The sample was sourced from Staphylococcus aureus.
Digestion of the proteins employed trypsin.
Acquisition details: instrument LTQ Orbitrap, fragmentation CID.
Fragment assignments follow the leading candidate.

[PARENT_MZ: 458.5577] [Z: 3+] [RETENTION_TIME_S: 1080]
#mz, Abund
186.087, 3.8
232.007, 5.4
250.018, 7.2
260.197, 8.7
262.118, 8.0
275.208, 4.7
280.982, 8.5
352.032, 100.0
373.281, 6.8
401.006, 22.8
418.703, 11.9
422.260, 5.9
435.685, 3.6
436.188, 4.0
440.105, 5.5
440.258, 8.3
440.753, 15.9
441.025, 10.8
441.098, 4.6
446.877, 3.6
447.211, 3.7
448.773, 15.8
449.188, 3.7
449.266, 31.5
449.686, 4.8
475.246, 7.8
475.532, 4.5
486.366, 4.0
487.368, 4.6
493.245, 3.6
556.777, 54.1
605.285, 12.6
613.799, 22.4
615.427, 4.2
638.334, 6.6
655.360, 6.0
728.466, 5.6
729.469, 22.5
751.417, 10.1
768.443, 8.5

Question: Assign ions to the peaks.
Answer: y2 (275.208), y7^2+ (418.703), y8^2+ (475.246), y9^2+ (556.777), y10^2+ (613.799), b2 (262.118)

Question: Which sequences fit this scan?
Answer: {"FNYLSTEEDKK": "secure, 99%"}

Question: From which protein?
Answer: Oxygen-dependent choline dehydrogenase (betA, P60336), residues 414 to 424.

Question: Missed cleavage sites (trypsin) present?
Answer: The sequence shows 1: after K10.